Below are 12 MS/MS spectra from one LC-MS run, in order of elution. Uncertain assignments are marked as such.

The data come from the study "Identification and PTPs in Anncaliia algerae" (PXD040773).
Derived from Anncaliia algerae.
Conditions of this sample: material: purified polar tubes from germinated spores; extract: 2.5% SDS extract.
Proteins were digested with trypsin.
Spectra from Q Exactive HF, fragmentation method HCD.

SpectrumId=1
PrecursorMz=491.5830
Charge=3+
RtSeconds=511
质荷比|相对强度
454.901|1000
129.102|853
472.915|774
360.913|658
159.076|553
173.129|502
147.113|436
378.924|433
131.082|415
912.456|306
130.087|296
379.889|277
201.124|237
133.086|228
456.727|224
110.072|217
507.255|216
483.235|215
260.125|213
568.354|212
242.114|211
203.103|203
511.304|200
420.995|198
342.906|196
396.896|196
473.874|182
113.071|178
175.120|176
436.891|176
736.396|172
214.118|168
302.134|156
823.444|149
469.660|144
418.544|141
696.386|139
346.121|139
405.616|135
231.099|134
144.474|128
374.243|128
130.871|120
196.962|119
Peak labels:
y1 +K	147.113
y3 +NI	374.243
y4 +H	511.304
y6 +NA	696.386
y8 +SE	912.456
y8 2+	456.727
y9 2+ +T	507.255
b2 +TG	159.076
b3 +T	260.125
y1-H2O	129.102
y1-NH3	130.087
b3-H2O	242.114
a2	131.082
immonium H	110.072
Likeliest peptide: TGTVTTSENAHNIK
ID confidence: secure
Not ruled out: none
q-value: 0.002
Species: Anncaliia algerae
Stretches of unproven order: T1-G2, V4-T5, S7-E8, N9-A10, N12-I13

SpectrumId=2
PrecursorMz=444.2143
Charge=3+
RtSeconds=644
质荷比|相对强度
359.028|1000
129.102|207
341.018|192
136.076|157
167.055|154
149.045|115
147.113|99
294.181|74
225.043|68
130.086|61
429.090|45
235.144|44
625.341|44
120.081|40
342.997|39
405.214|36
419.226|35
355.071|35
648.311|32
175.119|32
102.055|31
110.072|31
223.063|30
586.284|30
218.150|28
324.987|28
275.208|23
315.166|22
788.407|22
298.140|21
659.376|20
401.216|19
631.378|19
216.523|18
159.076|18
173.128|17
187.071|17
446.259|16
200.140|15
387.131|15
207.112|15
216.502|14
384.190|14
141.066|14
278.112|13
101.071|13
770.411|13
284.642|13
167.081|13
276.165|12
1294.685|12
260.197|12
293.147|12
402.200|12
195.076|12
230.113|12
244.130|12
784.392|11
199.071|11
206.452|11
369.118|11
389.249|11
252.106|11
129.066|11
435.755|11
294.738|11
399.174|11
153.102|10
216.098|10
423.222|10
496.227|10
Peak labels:
y1 +K	147.113
y2 +F	294.181
y3 +E	423.222
y4 +Y	586.284
b3 +KGE	315.166
b4 +S	402.200
y1-H2O	129.102
y1-NH3	130.086
y3-H2O	405.214
y4-H2O 2+	284.642
b3-NH3	298.140
b4-H2O	384.190
immonium Q	101.071
immonium E	102.055
immonium F	120.081
immonium Y	136.076
Likeliest peptide: KGESQTNYEFK
ID confidence: secure
Not ruled out: none
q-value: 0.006
Species: Anncaliia algerae
Stretches of unproven order: K1-E3, Q5-N7

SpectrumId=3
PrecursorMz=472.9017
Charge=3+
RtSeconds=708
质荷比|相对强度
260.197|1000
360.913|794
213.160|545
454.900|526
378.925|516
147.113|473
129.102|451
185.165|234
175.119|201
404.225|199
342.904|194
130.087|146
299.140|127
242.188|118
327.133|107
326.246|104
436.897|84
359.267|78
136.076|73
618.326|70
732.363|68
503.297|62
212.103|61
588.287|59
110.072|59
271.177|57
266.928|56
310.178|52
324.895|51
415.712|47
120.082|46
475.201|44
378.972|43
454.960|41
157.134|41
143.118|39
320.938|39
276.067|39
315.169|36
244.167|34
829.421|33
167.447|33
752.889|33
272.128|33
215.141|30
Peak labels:
y1 +R	175.119
y3 +TQ	404.225
y4 +V	503.297
y5 +D	618.326
y6 +N	732.363
y7 +P	829.421
b3 +AKD	315.169
b4 +C[Carbamidomethyl]	475.201
b5 +I	588.287
Likeliest peptide: AKDC[Carbamidomethyl]IPNDVTQR
ID confidence: probable
Not ruled out: none
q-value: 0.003
Species: Anncaliia algerae
Stretches of unproven order: A1-D3, T10-Q11

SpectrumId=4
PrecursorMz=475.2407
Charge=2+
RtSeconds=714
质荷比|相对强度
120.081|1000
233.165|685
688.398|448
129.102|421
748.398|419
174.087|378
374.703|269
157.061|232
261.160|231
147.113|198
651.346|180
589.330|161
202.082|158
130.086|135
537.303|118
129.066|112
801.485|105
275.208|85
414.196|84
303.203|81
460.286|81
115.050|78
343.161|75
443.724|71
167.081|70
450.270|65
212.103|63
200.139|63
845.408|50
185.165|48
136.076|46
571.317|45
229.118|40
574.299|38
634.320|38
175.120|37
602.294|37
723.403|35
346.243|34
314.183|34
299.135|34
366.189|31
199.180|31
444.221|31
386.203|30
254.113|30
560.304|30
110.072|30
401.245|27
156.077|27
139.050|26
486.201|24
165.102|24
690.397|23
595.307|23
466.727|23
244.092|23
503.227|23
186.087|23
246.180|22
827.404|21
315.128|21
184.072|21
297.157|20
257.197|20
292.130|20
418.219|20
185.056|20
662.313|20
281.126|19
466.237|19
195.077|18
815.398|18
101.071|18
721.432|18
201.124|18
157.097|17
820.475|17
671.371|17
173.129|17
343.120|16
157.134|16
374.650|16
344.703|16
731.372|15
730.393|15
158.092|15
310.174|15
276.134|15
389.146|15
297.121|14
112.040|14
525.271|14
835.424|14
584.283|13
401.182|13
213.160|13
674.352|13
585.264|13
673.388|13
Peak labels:
y1 +K	147.113
y2 +V	246.180
y3 +G	303.203
y4 +F	450.270
y5 +S	537.303
y6 +N	651.346
y7 +P	748.398
y7 2+	374.703
y8 +S	835.424
y8 2+	418.219
b2 +NS	202.082
b3 +P	299.135
y1-H2O	129.102
y1-NH3	130.086
y6-NH3	634.320
y7-H2O	730.393
y7-NH3	731.372
y7-NH3 2+	366.189
b2-H2O	184.072
b2-NH3	185.056
b3-H2O	281.126
a2	174.087
p-H2O 2+	466.237
p-NH3 2+	466.727
internal-GV	157.097
internal-PN	212.103
internal-SFG	292.130
internal-PNSFG	503.227
internal-PNSFGV	602.294
immonium F	120.081
Likeliest peptide: NSPNSFGVK
ID confidence: secure
Not ruled out: none
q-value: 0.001
Species: Anncaliia algerae
Stretches of unproven order: none

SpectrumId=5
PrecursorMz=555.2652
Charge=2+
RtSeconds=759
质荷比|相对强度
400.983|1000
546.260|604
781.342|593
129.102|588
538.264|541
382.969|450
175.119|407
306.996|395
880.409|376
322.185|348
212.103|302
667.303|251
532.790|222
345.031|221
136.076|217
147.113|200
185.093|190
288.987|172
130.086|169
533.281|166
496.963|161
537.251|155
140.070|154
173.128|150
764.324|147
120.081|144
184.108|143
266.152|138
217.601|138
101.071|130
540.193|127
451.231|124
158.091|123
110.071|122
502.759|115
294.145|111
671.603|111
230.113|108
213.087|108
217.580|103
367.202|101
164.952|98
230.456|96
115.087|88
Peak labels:
y1 +R	175.119
y2 +F	322.185
y3 +E	451.231
y4 +S	538.264
y5 +E	667.303
y6 +N	781.342
y7 +V	880.409
b2 +QT	230.113
y1-NH3	158.091
y6-NH3	764.324
b2-H2O	212.103
b2-NH3	213.087
a1	101.071
p-H2O 2+	546.260
immonium F	120.081
Likeliest peptide: QTVNESEFR
ID confidence: secure
Not ruled out: none
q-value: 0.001
Species: Anncaliia algerae
Stretches of unproven order: Q1-T2

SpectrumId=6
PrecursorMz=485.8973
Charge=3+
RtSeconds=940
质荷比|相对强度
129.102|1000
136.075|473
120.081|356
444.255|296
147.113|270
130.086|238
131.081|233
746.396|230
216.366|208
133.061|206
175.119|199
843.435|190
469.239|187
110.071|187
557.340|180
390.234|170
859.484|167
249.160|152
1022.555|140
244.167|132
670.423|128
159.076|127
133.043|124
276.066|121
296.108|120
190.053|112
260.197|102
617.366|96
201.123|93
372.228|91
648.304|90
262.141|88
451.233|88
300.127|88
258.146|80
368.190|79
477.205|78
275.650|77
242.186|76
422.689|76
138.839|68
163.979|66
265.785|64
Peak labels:
y1 +K	147.113
y2 +D	262.141
y3 +K	390.234
y5 +NI	617.366
y6 +E	746.396
y7 +I	859.484
y8 +Y	1022.555
b2 +AS	159.076
y1-H2O	129.102
y1-NH3	130.086
y3-H2O	372.228
a2	131.081
immonium C(cam)	133.043
immonium Y	136.075
Likeliest peptide: ASDC[Carbamidomethyl]YIENIKDK
ID confidence: secure
Not ruled out: none
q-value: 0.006
Species: Anncaliia algerae
Stretches of unproven order: A1-S2, D3-C4, N8-I9

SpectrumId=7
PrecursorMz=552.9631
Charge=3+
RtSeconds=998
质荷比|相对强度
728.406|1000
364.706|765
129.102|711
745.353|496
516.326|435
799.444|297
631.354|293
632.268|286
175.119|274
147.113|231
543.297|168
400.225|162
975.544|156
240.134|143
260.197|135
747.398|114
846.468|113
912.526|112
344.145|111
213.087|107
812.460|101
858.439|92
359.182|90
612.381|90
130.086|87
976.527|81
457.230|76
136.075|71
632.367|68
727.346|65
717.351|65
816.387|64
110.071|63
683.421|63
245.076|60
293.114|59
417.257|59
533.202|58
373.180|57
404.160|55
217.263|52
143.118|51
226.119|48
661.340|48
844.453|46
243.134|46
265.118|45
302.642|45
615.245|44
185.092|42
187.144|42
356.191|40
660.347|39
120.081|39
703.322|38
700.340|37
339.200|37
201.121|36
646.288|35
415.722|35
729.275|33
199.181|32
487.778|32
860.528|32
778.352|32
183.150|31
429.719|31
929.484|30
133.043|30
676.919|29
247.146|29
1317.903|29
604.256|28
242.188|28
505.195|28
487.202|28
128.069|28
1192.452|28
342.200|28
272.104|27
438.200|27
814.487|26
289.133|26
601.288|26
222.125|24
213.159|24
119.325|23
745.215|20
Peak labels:
y1 +R	175.119
y3 +NK	417.257
y4 +V	516.326
y5 +D	631.354
y6 +P	728.406
y6 2+	364.706
y7 +A	799.444
y7 2+	400.225
y8 +L	912.526
b2 +C[Carbamidomethyl]K	289.133
b3 +D	404.160
b4 +E	533.202
b5 +V	632.268
b6 +L	745.353
b6 2+	373.180
b7 +L	858.439
b7 2+	429.719
b8 +A	929.484
y6-NH3 2+	356.191
b2-NH3	272.104
b5-NH3	615.245
b6-H2O	727.346
a1	133.043
internal-PD-CO	185.092
internal-PD	213.087
internal-VL	213.159
internal-DE	245.076
internal-EVL	342.200
internal-DEV	344.145
internal-DEVL	457.230
Likeliest peptide: C[Carbamidomethyl]KDEVLLAPDVNKR
ID confidence: secure
Not ruled out: none
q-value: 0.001
Species: Anncaliia algerae
Stretches of unproven order: C1-K2, N12-K13

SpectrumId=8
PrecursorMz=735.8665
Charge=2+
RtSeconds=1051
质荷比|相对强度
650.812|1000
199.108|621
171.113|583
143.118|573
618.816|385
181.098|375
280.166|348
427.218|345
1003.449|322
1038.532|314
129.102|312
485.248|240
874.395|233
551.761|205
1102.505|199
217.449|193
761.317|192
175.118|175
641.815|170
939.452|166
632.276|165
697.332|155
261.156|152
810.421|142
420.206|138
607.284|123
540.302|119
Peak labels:
y2 +NK	261.156
y4 +HS	485.248
y5 +M[Oxidation]	632.276
y6 +E	761.317
y7 +I	874.395
y8 +E	1003.449
y9 +V	1102.505
y9 2+	551.761
y11 2+ +PT	650.812
b2 +GI	171.113
y1-H2O	129.102
y8-CH4SO	939.452
y11-CH4SO 2+	618.816
y11-H2O 2+	641.815
a2	143.118
internal-PT-H2O	181.098
internal-PT	199.108
internal-PTVE	427.218
internal-PTVEI	540.302
Likeliest peptide: GIPTVEIEM[Oxidation]HSNK
ID confidence: secure
Not ruled out: none
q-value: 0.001
Species: Anncaliia algerae
Stretches of unproven order: G1-I2, P3-T4, H10-S11, N12-K13

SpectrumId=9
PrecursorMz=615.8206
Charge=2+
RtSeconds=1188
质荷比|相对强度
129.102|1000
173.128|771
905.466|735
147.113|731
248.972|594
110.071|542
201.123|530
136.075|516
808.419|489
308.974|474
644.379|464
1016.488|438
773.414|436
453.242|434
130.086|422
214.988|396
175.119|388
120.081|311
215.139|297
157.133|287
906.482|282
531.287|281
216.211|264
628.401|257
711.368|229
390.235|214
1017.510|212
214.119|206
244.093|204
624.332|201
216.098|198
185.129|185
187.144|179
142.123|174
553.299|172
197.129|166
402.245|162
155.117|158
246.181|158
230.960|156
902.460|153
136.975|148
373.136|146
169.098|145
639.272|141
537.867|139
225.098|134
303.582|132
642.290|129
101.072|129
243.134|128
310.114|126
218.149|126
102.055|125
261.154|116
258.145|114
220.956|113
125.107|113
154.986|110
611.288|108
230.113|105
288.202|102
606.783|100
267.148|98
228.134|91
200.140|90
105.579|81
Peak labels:
y1 +R	175.119
y2 +L	288.202
y3 +N	402.245
y4 +E	531.287
y6 +EI	773.414
y7 +E	902.460
b2 +LT	215.139
b2-H2O	197.129
a2	187.144
immonium E	102.055
Likeliest peptide: LTNEEIENLR
ID confidence: secure
Not ruled out: none
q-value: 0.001
Species: Anncaliia algerae
Stretches of unproven order: L1-T2, E5-I6

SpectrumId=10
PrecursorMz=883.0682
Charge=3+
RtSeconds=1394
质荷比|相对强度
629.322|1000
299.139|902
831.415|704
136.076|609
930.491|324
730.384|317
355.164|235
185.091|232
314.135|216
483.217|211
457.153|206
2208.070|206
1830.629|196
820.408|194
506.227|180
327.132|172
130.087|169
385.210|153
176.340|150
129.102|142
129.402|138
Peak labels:
y5	629.322
y7 +TT	831.415
y8 +V	930.491
b2 +YY	327.132
y1-H2O	129.102
y1-NH3	130.087
a2	299.139
internal-PDED	457.153
internal-PEQQ	483.217
immonium Y	136.076
Likeliest peptide: YYPDEDGASVSTTETTVTTPEQQK
ID confidence: uncertain
Not ruled out: none

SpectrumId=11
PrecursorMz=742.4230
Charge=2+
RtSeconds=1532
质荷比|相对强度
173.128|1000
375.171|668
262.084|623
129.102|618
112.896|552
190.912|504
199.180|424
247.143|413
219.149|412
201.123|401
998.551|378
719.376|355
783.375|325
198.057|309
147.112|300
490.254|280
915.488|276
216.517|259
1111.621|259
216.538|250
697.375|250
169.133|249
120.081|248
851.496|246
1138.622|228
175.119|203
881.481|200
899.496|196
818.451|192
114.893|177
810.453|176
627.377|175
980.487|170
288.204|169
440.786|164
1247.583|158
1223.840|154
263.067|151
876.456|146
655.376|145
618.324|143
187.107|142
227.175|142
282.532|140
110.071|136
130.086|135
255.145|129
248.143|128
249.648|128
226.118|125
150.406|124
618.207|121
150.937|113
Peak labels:
y1 +R	175.119
y6	697.375
y7 +I	810.453
y8 +A	881.481
y11 +SGL	1138.622
b2 +VF	247.143
b13 2+	655.376
a2	219.149
immonium H	110.071
immonium F	120.081
Likeliest peptide: VFVSGLAISVHQAR
ID confidence: probable
Not ruled out: none
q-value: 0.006
Species: Anncaliia algerae
Stretches of unproven order: V1-F2, S4-L6, S9-A13

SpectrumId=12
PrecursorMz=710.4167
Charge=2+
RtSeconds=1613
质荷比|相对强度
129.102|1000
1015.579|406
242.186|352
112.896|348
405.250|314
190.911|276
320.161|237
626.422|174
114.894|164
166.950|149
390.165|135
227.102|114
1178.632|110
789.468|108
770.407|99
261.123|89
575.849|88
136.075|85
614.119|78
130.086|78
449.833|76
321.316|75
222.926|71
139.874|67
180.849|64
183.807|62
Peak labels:
y6	626.422
y9 +PEY	1015.579
y10 +Y	1178.632
b2 +LK	242.186
b3 +Y	405.250
y1-H2O	129.102
y1-NH3	130.086
internal-YPE	390.165
immonium Y	136.075
Likeliest peptide: LKYPEYPVAIVK
ID confidence: probable
Not ruled out: none
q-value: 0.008
Stretches of unproven order: L1-K2, P4-Y6, P7-K12